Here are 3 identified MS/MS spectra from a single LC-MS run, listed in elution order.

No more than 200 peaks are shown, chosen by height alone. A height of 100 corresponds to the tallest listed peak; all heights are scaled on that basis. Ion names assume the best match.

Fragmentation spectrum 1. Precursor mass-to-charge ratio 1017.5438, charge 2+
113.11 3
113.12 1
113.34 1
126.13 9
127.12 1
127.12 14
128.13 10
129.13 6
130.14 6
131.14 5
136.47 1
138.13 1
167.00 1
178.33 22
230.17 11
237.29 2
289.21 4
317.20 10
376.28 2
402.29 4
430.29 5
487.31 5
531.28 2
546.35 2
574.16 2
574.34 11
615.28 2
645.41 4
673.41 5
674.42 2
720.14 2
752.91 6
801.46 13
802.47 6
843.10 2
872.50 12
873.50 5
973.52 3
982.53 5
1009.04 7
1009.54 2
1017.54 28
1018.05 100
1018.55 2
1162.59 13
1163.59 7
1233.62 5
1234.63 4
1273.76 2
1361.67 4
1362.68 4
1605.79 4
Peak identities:
ion	m/z
y6	531.28
y12	1162.59
y13	1233.62
y14	1361.67
b1	317.20
b2	430.29
b3	487.31
b4	574.34
b5	673.41
b6	801.46
b7	872.50
a1	289.21
a2	402.29
a4	546.35
a5	645.41
prec++	1017.54
cleaved tag	230.17
reporter ion	126.13
reporter ion	127.12
reporter ion	128.13
reporter ion	129.13
reporter ion	130.14
reporter ion	131.14
b6 isotope	802.47
b7 isotope	873.50
y12 isotope	1163.59
y13 isotope	1234.63
y14 isotope	1362.68
Match: [TMT6plex]-SLGSVQAPSYGARPVSSAA - 90%
Elemental formula: C85[13C]4H145N24[15N]O29
Monoisotopic mass: 2033.0745 Da
Matched intensity: 55%
Cleavages seen: 8 of 18
Cleavage: one end was not made by the enzyme

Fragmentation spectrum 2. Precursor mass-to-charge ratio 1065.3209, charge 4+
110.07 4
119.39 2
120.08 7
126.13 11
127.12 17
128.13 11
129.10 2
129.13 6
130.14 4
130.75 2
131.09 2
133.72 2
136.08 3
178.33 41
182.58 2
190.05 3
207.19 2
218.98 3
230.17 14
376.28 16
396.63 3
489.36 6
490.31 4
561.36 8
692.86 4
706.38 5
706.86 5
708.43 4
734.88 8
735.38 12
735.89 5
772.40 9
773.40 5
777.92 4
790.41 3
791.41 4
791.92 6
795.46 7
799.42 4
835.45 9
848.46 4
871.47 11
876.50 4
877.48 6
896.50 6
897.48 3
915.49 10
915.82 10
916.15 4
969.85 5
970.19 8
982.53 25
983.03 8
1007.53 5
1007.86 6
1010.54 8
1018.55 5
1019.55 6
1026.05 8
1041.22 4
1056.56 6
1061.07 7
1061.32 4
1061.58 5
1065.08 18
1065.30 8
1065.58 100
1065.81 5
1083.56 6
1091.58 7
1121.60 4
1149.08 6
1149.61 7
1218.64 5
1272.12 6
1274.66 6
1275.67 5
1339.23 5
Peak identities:
ion	m/z
y1	376.28
y2	490.31
y3	561.36
y4	708.43
y5	795.46
y6	896.50
y7	1010.54
y24+++	1056.56
b5	772.40
b6	871.47
b7	1018.55
b10	1274.66
b12++	734.88
b13++	791.41
imm. H	110.07
imm. F	120.08
imm. Y	136.08
cleaved tag	230.17
reporter ion	126.13
reporter ion	127.12
reporter ion	128.13
reporter ion	129.13
reporter ion	130.14
b12++ isotope	735.38
b13++ isotope	791.92
b7 isotope	1019.55
b10 isotope	1275.67
Match: [TMT6plex]-ADNIEVFAQGHGIIQVDK[TMT6plex]AYDYLVQNTSFANK[TMT6plex] with an M+2 precursor - 90%
Elemental formula: C184[13C]12H302N45[15N]3O57
Monoisotopic mass: 4255.2522 Da
Matched intensity: 33%
Cleavages seen: 14 of 31

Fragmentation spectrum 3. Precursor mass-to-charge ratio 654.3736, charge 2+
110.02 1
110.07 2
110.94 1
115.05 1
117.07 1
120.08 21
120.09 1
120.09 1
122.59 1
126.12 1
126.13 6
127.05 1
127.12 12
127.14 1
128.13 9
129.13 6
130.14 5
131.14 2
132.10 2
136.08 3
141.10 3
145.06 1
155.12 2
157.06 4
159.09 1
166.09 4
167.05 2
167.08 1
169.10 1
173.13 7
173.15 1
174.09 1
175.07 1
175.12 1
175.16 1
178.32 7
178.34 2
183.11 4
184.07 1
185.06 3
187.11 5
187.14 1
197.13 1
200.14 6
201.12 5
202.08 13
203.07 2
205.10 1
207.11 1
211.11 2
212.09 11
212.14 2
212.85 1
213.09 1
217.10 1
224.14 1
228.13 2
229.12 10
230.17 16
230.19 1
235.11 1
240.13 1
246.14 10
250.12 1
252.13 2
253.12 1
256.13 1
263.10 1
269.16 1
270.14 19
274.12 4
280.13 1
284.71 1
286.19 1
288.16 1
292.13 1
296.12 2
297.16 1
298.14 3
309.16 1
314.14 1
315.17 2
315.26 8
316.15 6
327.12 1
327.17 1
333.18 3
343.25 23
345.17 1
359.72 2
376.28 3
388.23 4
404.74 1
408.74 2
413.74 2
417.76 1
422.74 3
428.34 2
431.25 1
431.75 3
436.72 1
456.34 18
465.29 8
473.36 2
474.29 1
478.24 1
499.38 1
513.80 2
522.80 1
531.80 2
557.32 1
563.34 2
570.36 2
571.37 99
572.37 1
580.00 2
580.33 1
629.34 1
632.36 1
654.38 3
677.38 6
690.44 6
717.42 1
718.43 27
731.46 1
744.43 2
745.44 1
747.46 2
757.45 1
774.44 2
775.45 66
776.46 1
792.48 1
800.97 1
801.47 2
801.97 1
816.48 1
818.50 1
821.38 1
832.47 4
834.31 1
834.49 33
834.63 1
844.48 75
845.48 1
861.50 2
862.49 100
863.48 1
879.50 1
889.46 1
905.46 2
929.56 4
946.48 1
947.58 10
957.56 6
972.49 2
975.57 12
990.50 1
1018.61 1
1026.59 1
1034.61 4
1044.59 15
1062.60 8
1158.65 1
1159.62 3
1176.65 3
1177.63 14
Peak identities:
ion	m/z
y1	132.10
y2	246.14
y3	333.18
b1	343.25
b2	456.34
b3	571.37
b4	718.43
b5	775.45
b6	862.49
b7	975.57
b8	1062.60
b9	1176.65
y2-H2O	228.13
y2-NH3	229.12
y3-H2O	315.17
y3-NH3	316.15
b5-H2O	757.45
b6-H2O	844.48
b7-H2O	957.56
b8-H2O	1044.59
b9-H2O	1158.65
b9-NH3	1159.62
a1	315.26
a2	428.34
a4	690.44
a5	747.46
a6	834.49
a7	947.58
a8	1034.61
internal-GS-CO	117.07
internal-GS-H2O	127.05
internal-GS	145.06
internal-SL-CO	173.13
internal-SN-CO	174.09
internal-SL-H2O	183.11
internal-SN-H2O	184.07
internal-SL	201.12
internal-SN	202.08
internal-FG	205.10
internal-DF-CO	235.11
internal-DF	263.10
internal-SLS-H2O	270.14
internal-FGS-H2O	274.12
internal-SLS	288.16
internal-FGS	292.13
imm. F	120.08
cleaved tag	230.17
reporter ion	126.12
reporter ion	126.13
reporter ion	127.12
reporter ion	127.14
reporter ion	128.13
reporter ion	129.13
reporter ion	130.14
reporter ion	131.14
b3 isotope	572.37
b5 isotope	776.46
b6-H2O isotope	845.48
b6 isotope	863.48
Match: [TMT6plex]-LLDFGSLSNL - 99%
Elemental formula: C57[13C]4H99N12[15N]O18
Monoisotopic mass: 1306.7336 Da
Matched intensity: 78%
Cleavages seen: 9 of 9
Cleavage: one end was not made by the enzyme

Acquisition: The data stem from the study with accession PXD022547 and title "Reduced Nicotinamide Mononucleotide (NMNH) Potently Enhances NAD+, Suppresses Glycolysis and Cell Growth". The sample was sourced from Homo sapiens. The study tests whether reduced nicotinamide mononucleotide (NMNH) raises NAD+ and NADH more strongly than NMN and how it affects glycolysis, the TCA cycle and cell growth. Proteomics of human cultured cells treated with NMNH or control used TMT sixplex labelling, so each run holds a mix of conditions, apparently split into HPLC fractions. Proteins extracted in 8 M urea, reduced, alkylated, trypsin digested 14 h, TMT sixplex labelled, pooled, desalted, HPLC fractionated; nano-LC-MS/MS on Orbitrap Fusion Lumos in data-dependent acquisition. Conditions of this sample: material: cultured cells. Proteolysis: trypsin. The fragmentation method was HCD, and the measurements were made on Orbitrap Fusion Lumos.